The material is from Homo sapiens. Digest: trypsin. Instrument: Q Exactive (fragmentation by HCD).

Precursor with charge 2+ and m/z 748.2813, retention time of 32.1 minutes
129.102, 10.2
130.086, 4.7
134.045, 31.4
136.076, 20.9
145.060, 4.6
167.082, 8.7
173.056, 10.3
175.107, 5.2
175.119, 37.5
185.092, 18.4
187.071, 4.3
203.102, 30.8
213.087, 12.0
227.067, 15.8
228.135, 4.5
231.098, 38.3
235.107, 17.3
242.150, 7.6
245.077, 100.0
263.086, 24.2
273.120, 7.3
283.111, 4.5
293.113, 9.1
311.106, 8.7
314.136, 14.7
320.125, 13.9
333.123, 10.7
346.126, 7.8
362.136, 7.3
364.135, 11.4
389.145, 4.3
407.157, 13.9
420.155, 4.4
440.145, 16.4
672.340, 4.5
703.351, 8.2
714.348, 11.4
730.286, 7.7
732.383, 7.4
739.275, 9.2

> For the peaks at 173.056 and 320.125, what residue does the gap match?
Taking the difference yields 147.069, in agreement with phenylalanine (F), residue mass 147.068.

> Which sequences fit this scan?
1. GDFSGQM[Oxidation]YETTED: very strong, 99%

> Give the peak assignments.
134.05 (y1) | 136.08 (immonium Y) | 145.06 (a2) | 173.06 (b2) | 175.11 (int TT-CO) | 185.09 (int TT-H2O) | 203.10 (int TT) | 213.09 (int ET-H2O) | 231.10 (int ET) | 235.11 (int FS) | 245.08 (y2-H2O) | 263.09 (y2) | 273.12 (int SGQ) | 283.11 (int M[Oxidation]Y-CO) | 293.11 (int YE) | 311.11 (int M[Oxidation]Y) | 320.13 (b3) | 333.12 (int GQM[Oxidation]) | 346.13 (y3-H2O) | 364.14 (y3) | 389.15 (b4-H2O) | 407.16 (b4) | 420.16 (int SGQM[Oxidation]) | 440.15 (int M[Oxidation]YE) | 739.28 (b7)

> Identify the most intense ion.
The signal at m/z 245.077 corresponds to y2-H2O, namely the last 2 residues (ED), charge 1+ after loss of water.

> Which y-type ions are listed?
y1, y2 and y3.

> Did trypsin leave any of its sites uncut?
The peptide contains none.